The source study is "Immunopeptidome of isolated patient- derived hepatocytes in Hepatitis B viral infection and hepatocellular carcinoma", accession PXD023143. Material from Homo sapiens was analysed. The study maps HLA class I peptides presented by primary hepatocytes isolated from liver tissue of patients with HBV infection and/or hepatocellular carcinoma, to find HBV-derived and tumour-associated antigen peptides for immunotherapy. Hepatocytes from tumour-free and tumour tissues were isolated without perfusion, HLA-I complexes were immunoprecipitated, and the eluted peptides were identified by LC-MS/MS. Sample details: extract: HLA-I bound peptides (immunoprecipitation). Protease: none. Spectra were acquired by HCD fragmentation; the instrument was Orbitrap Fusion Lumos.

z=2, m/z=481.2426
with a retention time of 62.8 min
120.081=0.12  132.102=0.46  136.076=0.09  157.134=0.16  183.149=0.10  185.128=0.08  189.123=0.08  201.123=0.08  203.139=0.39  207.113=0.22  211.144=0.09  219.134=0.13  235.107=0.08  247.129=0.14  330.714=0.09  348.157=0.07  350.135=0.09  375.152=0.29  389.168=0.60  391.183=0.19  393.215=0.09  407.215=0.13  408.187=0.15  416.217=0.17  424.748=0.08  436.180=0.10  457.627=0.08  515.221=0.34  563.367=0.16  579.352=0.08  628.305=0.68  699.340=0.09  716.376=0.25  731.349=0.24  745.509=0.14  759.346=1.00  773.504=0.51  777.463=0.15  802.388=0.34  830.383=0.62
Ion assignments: 132.102 y1+ +I | 203.139 y2+ +A | 515.221 b5+ | 628.305 b6+ +I | 759.346 b7+ +M | 830.383 b8+ +A | 185.128 y2-H2O+ | 731.349 a7+ | 802.388 a8+
Candidates:
#1 DARGDIMAI: 0.98
Molecular formula: C39H68N12O14S; Mass error: +0.8 ppm; Matched intensity: 46%; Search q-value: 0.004; Protein's organism: Homo sapiens; Neutral mass: 960.471 Da; Stretches of unproven order: D1-D5